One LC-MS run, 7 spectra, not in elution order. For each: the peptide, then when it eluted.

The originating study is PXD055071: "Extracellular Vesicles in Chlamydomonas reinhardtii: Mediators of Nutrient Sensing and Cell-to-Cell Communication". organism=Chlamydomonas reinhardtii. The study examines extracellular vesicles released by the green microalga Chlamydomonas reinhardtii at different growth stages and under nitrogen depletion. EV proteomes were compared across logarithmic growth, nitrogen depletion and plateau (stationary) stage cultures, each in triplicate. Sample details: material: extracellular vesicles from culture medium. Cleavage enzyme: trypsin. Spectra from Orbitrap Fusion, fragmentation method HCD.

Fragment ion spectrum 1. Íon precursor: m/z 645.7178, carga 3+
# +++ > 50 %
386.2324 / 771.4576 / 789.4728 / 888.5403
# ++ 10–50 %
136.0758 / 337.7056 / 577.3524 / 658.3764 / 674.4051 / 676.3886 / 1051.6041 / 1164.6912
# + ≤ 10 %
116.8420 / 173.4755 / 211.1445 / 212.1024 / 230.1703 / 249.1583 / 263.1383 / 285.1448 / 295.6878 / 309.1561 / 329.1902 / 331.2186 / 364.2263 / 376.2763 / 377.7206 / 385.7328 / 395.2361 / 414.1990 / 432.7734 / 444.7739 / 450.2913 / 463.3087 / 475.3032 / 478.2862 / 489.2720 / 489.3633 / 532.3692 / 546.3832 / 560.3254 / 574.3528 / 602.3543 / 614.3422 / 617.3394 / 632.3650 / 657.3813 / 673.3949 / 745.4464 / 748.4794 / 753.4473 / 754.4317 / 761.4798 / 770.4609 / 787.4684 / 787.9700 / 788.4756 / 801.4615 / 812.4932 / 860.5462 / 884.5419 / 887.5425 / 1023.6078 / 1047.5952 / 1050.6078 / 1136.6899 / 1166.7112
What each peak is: [(136.0758, "Imm-Y"), (211.1445, "LP internal"), (212.1024, "PN internal"), (230.1703, "intact tag"), (263.1383, "VY internal"), (309.1561, "PPN internal"), (329.1902, "y4-17^2+"), (331.2186, "b1"), (337.7056, "y4^2+"), (376.2763, "y1"), (377.7206, "y5-17^2+"), (386.2324, "y5^2+"), (450.2913, "a2"), (463.3087, "y2"), (478.2862, "b2"), (560.3254, "y3-17"), (577.3524, "y3"), (657.3813, "y4-17"), (658.3764, "b4-18"), (674.4051, "y4"), (676.3886, "b4"), (753.4473, "y5-18"), (754.4317, "y5-17"), (761.4798, "a5"), (771.4576, "y5"), (789.4728, "b5"), (860.5462, "a6"), (884.5419, "y6"), (888.5403, "b6"), (1023.6078, "a7"), (1051.6041, "b7"), (1136.6899, "a8"), (1164.6912, "b8")]
Call: (+229.16)-TFPTIVYLPPNSK(+229.16)
Confidence: 0.99
Probably co-isolated: (+229.16)-MQLPLTSNLGTVNC(+57.02)ATTGIK(+229.16), 4+, precursor 645.11. Ions: b2 489.2720, y2 489.3633, y3 546.3832, b3 602.3543, y5 748.4794, b5 812.4932
Retention time: 32.2 min

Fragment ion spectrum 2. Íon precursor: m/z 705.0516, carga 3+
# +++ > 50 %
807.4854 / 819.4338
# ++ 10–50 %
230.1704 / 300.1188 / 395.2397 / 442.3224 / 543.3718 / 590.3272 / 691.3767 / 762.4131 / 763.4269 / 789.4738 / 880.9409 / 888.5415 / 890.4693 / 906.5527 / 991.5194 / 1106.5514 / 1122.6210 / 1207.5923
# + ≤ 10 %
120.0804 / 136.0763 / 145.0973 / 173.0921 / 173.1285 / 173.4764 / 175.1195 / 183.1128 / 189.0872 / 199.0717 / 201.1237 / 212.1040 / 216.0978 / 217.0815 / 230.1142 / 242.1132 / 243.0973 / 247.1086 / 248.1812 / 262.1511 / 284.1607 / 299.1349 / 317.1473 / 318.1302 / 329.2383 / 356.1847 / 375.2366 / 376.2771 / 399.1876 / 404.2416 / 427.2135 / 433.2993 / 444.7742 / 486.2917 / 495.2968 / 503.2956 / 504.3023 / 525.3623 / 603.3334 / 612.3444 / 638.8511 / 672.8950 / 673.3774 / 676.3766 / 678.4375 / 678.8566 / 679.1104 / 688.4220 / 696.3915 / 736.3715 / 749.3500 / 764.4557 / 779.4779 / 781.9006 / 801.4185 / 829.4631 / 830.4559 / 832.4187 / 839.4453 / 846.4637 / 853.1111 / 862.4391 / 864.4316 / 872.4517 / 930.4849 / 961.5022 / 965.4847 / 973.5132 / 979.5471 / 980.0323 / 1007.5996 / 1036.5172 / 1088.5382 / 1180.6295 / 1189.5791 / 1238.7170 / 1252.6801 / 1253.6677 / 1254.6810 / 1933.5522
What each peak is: [(136.0763, "Imm-Y"), (145.0973, "TA-28 internal"), (173.0921, "TA internal"), (173.1285, "TV-28 internal"), (175.1195, "y1"), (183.1128, "TV-18 internal"), (189.0872, "TS internal"), (199.0717, "TD-18 internal"), (201.1237, "TV internal"), (212.1040, "TAG-18 internal"), (216.0978, "SQ internal"), (217.0815, "TD internal"), (230.1142, "TAG internal"), (230.1704, "intact tag"), (262.1511, "y2"), (299.1349, "TSQ-18 internal"), (300.1188, "TDT-18 internal"), (317.1473, "TSQ internal"), (318.1302, "TDT internal"), (329.2383, "b1"), (375.2366, "y3"), (442.3224, "b2"), (503.2956, "y4"), (525.3623, "b3-18"), (543.3718, "b3"), (590.3272, "y5"), (688.4220, "b4-18"), (691.3767, "y6"), (762.4131, "y7"), (789.4738, "b5-18"), (801.4185, "y8-18"), (807.4854, "b5"), (819.4338, "y8"), (872.4517, "y9-18"), (888.5415, "b6-18"), (890.4693, "y9"), (906.5527, "b6"), (973.5132, "y10-18"), (991.5194, "y10"), (1007.5996, "b7"), (1088.5382, "y11-18"), (1106.5514, "y11"), (1122.6210, "b8"), (1189.5791, "y12-18"), (1207.5923, "y12")]
Call: (+229.16)-VITYTVTDTAGATSQISR
Confidence: 0.99
Retention time: 22.8 min

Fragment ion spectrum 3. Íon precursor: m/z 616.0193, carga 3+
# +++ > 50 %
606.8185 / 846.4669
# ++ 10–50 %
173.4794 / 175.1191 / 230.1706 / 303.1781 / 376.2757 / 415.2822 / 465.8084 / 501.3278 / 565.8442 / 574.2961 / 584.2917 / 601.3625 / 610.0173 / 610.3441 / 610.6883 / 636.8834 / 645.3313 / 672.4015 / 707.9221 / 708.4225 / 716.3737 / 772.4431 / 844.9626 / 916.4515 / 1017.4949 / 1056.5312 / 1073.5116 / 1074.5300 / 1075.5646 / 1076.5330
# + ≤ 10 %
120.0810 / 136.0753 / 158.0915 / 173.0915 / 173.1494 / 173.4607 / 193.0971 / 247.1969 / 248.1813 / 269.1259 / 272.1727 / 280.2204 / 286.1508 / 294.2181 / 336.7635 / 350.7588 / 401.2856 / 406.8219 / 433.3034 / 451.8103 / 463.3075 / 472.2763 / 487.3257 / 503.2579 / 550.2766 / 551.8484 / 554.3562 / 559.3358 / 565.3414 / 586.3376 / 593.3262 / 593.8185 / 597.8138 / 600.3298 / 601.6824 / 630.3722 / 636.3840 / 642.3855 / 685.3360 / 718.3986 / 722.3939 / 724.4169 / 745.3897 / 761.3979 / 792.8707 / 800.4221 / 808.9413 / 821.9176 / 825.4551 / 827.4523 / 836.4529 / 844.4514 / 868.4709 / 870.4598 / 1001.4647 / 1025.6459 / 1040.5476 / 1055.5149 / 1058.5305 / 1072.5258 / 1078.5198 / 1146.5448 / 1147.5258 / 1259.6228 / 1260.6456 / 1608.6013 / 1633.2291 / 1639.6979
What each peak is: [(158.0915, "y1-17"), (173.0915, "TA internal"), (175.1191, "y1"), (230.1706, "intact tag"), (286.1508, "y2-17"), (294.2181, "b1^2+"), (303.1781, "y2"), (350.7588, "b2^2+"), (415.2822, "b3^2+"), (465.8084, "b4^2+"), (501.3278, "b5^2+"), (503.2579, "y4"), (565.8442, "b6^2+"), (574.2961, "y5"), (601.3625, "b7^2+"), (610.0173, "parent-18^3+"), (610.3441, "parent-17^3+"), (636.8834, "b8^2+"), (645.3313, "y6"), (672.4015, "b9^2+"), (707.9221, "b10^2+"), (708.4225, "b10^2+ 13C"), (716.3737, "y7"), (772.4431, "b11^2+"), (916.4515, "y9"), (1017.4949, "y10"), (1146.5448, "y11"), (1259.6228, "y12")]
Call: (+229.16)-K(+229.16)LETAEAAAAEQR
Confidence: 0.99
Retention time: 14.3 min

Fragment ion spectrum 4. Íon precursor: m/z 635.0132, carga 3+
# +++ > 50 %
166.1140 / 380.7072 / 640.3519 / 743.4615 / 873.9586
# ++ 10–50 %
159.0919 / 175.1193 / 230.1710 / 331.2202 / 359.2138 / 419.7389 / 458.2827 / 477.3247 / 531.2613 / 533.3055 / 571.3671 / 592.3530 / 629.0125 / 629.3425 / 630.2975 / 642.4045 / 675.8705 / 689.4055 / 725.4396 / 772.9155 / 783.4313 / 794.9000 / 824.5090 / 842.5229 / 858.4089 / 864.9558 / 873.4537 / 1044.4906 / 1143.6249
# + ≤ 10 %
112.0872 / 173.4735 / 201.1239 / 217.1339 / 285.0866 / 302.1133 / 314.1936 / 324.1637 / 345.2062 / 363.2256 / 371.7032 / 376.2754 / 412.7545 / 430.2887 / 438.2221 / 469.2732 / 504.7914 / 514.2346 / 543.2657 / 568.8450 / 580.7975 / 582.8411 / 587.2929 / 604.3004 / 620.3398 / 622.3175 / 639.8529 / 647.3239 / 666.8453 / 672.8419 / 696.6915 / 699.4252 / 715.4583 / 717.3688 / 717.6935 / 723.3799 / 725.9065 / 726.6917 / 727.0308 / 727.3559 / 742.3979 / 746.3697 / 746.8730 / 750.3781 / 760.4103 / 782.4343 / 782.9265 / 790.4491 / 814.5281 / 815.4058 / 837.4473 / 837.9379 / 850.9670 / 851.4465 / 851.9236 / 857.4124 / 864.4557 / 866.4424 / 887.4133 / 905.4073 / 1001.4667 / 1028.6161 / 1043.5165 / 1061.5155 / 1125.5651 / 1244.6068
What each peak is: [(112.0872, "Imm-R-17"), (159.0919, "Imm-W"), (166.1140, "y2^2+"), (175.1193, "y1"), (201.1239, "TV internal"), (230.1710, "intact tag"), (302.1133, "WD internal"), (314.1936, "y2-17"), (324.1637, "y5^2+"), (331.2202, "y2"), (359.2138, "b1"), (371.7032, "y6-18^2+"), (380.7072, "y6^2+"), (430.2887, "a2"), (438.2221, "y7^2+"), (458.2827, "b2"), (531.2613, "y8^2+"), (543.2657, "y4-17"), (571.3671, "b3"), (580.7975, "y9^2+"), (622.3175, "y10-18^2+"), (629.0125, "parent-18^3+"), (629.3425, "parent-17^3+"), (630.2975, "y5-17"), (642.4045, "b4"), (647.3239, "y5"), (666.8453, "y11^2+"), (723.3799, "y12^2+"), (725.4396, "b5-18"), (742.3979, "y6-18"), (760.4103, "y6"), (772.9155, "y13^2+"), (814.5281, "a6"), (824.5090, "b6-18"), (842.5229, "b6"), (858.4089, "y7-17"), (864.9558, "b13^2+"), (1044.4906, "y8-17"), (1061.5155, "y8"), (1143.6249, "b8"), (1244.6068, "y10-17")]
Call: (+229.16)-EVLATVWDLSNDRR
Confidence: 0.99
Retention time: 30.7 min

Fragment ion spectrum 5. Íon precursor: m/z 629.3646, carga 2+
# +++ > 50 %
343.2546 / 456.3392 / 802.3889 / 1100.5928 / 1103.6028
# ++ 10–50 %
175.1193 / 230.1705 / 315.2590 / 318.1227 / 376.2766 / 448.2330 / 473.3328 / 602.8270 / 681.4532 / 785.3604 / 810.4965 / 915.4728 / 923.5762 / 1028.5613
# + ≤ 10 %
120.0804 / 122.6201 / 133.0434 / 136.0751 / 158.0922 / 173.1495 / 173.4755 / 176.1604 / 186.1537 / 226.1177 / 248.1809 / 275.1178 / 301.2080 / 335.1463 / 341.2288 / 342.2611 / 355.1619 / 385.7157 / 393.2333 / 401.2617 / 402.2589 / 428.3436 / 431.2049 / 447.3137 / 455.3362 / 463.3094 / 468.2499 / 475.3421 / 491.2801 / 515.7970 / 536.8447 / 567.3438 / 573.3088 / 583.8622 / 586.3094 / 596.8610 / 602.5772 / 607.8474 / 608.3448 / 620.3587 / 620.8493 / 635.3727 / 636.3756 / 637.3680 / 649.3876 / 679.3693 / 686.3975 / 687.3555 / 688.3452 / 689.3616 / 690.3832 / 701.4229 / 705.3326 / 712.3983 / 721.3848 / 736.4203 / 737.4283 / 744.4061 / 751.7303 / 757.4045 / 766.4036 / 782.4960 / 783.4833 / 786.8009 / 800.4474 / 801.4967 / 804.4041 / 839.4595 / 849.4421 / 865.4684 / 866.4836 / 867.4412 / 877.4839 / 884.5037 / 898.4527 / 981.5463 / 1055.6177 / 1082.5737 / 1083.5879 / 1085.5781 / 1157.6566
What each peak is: [(133.0434, "Imm-C(cam)"), (158.0922, "y1-17"), (175.1193, "y1"), (226.1177, "PQ internal"), (230.1705, "intact tag"), (315.2590, "a1"), (318.1227, "y2-17"), (335.1463, "y2"), (343.2546, "b1"), (355.1619, "PQE internal"), (428.3436, "a2"), (431.2049, "y3-17"), (448.2330, "y3"), (456.3392, "b2"), (620.3587, "parent-18^2+"), (620.8493, "parent-17^2+"), (681.4532, "b4"), (705.3326, "y5"), (782.4960, "a5"), (785.3604, "y6-17"), (802.3889, "y6"), (810.4965, "b5"), (898.4527, "y7-17"), (915.4728, "y7"), (923.5762, "b6")]
Call: (+229.16)-LIPQELC(+57.02)R
Confidence: 0.99
Retention time: 22.1 min

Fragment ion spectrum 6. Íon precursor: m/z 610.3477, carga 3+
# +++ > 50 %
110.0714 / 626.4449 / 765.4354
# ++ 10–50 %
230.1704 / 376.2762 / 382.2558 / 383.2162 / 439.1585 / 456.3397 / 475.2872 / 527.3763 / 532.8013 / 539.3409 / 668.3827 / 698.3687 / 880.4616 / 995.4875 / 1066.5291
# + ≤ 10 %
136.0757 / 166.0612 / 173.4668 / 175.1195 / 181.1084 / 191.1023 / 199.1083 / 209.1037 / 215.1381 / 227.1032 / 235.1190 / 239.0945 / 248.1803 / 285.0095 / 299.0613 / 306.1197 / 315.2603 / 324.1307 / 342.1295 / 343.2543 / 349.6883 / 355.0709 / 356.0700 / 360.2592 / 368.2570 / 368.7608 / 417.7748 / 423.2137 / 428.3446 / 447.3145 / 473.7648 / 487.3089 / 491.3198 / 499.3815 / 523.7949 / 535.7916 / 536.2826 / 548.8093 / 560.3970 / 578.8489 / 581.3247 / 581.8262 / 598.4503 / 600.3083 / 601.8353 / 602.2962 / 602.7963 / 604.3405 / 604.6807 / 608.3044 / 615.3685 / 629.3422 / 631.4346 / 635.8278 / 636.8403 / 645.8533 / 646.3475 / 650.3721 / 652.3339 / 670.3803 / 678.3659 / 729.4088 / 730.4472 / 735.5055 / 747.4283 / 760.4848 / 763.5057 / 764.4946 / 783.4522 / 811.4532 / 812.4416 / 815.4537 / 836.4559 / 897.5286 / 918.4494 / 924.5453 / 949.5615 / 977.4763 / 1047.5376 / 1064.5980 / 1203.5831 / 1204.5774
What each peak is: [(110.0714, "Imm-H"), (136.0757, "Imm-Y"), (181.1084, "HA-28 internal"), (199.1083, "PE-28 internal"), (209.1037, "HA internal"), (227.1032, "PE internal"), (230.1704, "intact tag"), (315.2603, "a1"), (324.1307, "HAD internal"), (342.1295, "DPE internal"), (343.2543, "b1"), (376.2762, "y1"), (382.2558, "b5^2+"), (417.7748, "b6^2+"), (428.3446, "a2"), (439.1585, "HADD internal"), (456.3397, "b2"), (475.2872, "b7^2+"), (499.3815, "a3"), (523.7949, "b8-18^2+"), (527.3763, "b3"), (532.8013, "b8^2+"), (539.3409, "y2"), (581.3247, "b9^2+"), (581.8262, "b9^2+ 13C"), (598.4503, "a4"), (602.2962, "y8^2+"), (602.7963, "y8^2+ 13C"), (604.3405, "parent-18^3+"), (626.4449, "b4"), (636.8403, "b10-18^2+"), (645.8533, "b10^2+"), (650.3721, "y3-18"), (668.3827, "y3"), (735.5055, "a5"), (747.4283, "y4-18"), (763.5057, "b5"), (765.4354, "y4"), (880.4616, "y5"), (949.5615, "b7"), (977.4763, "y6-18"), (995.4875, "y6"), (1064.5980, "b8"), (1066.5291, "y7"), (1203.5831, "y8"), (1204.5774, "y8 13C")]
Call: (+229.16)-LIAVHADDPEYK(+229.16)
Confidence: 0.99
Retention time: 20.3 min

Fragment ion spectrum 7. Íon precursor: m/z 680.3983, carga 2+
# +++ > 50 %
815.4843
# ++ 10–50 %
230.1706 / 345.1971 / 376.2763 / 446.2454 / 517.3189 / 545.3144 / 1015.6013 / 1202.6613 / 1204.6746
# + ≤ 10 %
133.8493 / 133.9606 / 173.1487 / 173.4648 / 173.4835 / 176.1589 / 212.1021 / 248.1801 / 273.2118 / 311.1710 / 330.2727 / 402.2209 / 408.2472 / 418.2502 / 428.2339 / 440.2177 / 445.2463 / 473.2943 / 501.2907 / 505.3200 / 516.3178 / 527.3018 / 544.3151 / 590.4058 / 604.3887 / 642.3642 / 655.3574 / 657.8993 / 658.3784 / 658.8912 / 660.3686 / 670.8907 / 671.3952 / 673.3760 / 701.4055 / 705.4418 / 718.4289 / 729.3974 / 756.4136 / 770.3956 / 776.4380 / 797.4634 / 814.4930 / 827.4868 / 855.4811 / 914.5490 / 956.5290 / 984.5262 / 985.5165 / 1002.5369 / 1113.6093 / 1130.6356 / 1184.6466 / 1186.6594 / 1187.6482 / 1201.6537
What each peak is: [(212.1021, "PN internal"), (230.1706, "intact tag"), (311.1710, "VPN internal"), (345.1971, "b1"), (376.2763, "y1"), (408.2472, "y5^2+"), (418.2502, "a2"), (428.2339, "b2-18"), (440.2177, "PNVE internal"), (446.2454, "b2"), (505.3200, "y2"), (517.3189, "a3"), (527.3018, "b3-18"), (545.3144, "b3"), (604.3887, "y3"), (642.3642, "b4"), (671.3952, "parent-18^2+"), (701.4055, "y4-17"), (718.4289, "y4"), (756.4136, "b5"), (797.4634, "y5-18"), (815.4843, "y5"), (827.4868, "a6"), (855.4811, "b6"), (914.5490, "y6"), (956.5290, "a7"), (984.5262, "b7"), (1015.6013, "y7")]
Call: (+229.16)-DTVPNVEK(+229.16)
Confidence: 0.99
Retention time: 14.9 min